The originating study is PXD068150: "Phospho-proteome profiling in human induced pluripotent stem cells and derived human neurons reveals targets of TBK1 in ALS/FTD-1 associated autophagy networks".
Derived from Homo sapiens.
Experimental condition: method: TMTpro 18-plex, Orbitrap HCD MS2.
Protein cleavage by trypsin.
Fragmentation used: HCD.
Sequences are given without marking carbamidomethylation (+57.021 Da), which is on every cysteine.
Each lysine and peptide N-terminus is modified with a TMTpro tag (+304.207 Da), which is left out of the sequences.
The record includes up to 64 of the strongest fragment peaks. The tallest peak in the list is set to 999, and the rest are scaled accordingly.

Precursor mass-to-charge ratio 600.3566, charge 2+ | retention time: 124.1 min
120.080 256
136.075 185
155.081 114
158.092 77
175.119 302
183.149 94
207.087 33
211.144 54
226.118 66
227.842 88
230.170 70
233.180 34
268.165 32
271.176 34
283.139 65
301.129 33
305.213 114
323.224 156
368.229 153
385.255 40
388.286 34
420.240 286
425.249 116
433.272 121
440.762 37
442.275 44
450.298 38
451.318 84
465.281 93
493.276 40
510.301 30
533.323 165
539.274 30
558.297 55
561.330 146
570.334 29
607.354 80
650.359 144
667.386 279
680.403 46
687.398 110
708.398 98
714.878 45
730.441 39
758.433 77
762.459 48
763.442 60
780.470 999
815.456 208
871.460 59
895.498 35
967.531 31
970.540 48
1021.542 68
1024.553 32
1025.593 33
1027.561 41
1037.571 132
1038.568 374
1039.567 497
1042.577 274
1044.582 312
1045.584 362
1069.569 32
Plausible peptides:
#1 DLPGAGPLR (confidence 99%)
Modified residues: only the fixed ones | Mass error: -0.7 ppm | Explained intensity: 44% | Backbone bonds with an ion: 7 of 8 | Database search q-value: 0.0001 | Source protein: ATP-binding cassette sub-family B member 6 (ABCB6, Q9NP58) | Position in protein: 576-584 | Neutral mass: 1198.699 Da
Assignments: y1-NH3 (158.092), y1 (175.119), int(PGA) (226.118), int(LPG) (268.165), y2-NH3 (271.176), int(PGAG) (283.139), cleaved tag (305.213), y3-NH3 (368.229), y3 (385.255), b1 (420.240), y4-NH3 (425.249), y4 (442.275), int(PGAGPL) (493.276), b2 (533.323), y6 (570.334), y7-NH3 (650.359), y7 (667.386), b4 (687.398), a5 (730.441), b5 (758.433), y8-NH3 (763.442), y8 (780.470), b6 (815.456), b8 (1025.593)